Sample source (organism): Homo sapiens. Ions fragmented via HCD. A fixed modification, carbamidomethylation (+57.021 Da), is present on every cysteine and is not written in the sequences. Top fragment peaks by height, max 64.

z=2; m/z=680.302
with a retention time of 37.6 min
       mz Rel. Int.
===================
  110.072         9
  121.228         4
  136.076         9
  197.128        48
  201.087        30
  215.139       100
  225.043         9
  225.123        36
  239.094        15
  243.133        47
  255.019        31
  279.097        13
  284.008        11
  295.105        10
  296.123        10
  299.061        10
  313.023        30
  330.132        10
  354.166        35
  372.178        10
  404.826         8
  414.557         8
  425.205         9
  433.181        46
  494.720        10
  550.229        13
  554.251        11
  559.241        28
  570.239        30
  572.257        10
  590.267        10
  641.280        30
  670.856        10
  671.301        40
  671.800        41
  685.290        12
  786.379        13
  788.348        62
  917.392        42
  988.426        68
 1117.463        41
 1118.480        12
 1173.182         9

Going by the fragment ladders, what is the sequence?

Converting the precursor at m/z 680.302 (2+) to neutral mass gives 1358.589 Da.

y-ion series, C-terminus onward, starting at 19.018 (water plus a proton):
y2 296.123: +277.105 = maybe N + Y; order not shown
y3 433.181: +137.058 = H
y4 570.239: +137.058 = H
y5 641.280: +71.041 = A
y6 788.348: +147.068 = F
y7 917.392: +129.044 = E
y8 988.426: +71.034 = A
y9 1117.463: +129.037 = E
MH+ exceeds the last y ion by 242.13, corresponding to maybe E + L/I, or K + N; order not shown

b series read N-terminus first; origin at a proton (1.007):
b2 243.133: +242.126 = maybe E + L/I, or K + N; order not shown
b3 372.178: +129.045 = E
b5 572.257: +200.079 = maybe A + E; order not shown

Sequence with mass gaps: [gap 242.126]EAEFAHH[gap 277.105].

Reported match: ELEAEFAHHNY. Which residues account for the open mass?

242.126 = EL (calculated 242.127)
277.105 = NY (calculated 277.106)
The peptide's calculated mass is 1358.589 Da.

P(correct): 0.99
Peak assignments: 110.07 [H immonium]; 136.08 [Y immonium]; 201.09 [internal-EA]; 215.14 [a2]; 225.12 [b2-H2O]; 243.13 [b2]; 279.10 [y2-NH3]; 296.12 [y2]; 330.13 [internal-EAE]; 354.17 [b3-H2O]; 372.18 [b3]; 425.21 [b4-H2O]; 433.18 [y3]; 494.72 [y8^2+]; 550.23 [y9-H2O^2+]; 554.25 [b5-H2O]; 559.24 [y9^2+]; 570.24 [y4]; 572.26 [b5]; 641.28 [y5]; 671.30 [precursor-H2O^2+]; 671.80 [precursor-NH3^2+]; 788.35 [y6]; 917.39 [y7]; 988.43 [y8]; 1117.46 [y9]